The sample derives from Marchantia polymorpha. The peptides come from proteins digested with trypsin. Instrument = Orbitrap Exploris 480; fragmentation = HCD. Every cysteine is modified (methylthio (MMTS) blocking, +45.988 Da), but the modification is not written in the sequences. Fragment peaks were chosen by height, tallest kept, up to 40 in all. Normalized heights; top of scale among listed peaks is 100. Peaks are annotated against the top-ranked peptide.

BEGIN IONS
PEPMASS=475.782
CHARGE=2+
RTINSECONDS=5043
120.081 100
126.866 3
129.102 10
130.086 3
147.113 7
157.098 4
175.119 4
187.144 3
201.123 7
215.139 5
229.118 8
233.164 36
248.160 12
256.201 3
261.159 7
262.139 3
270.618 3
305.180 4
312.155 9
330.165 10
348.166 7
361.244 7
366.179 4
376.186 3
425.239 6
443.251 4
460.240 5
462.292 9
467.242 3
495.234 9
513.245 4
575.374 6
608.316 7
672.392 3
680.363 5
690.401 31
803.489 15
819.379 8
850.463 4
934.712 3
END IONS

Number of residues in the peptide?
Peptide length = 8 residues.

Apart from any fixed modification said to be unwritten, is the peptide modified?
Nope.

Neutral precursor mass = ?
First m/z − 1.00728, then × 2: 949.549 Da.

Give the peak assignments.
147.11 (y1 +K) | 248.16 (y2 +T) | 361.24 (y3 +L) | 462.29 (y4 +T) | 575.37 (y5 +I) | 690.40 (y6 +D) | 803.49 (y7 +L) | 261.16 (b2 +FL) | 376.19 (b3 +D) | 129.10 (y1-H2O) | 130.09 (y1-NH3) | 672.39 (y6-H2O) | 233.16 (a2) | 187.14 (int(IT-CO)) | 201.12 (int(LD-CO)) | 215.14 (int(IT)) | 229.12 (int(LD)) | 312.16 (int(DIT-H2O)) | 330.17 (int(DIT)) | 443.25 (int(LDIT)) | 120.08 (imm F)

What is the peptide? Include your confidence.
{"FLDITLTK": "almost certain, 99%"}

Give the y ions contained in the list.
y1, y2, y3, y4, y5, y6 and y7.

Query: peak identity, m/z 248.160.
The identity of the m/z 248.160 peak is y2: the last 2 residues (TK), charge 1+.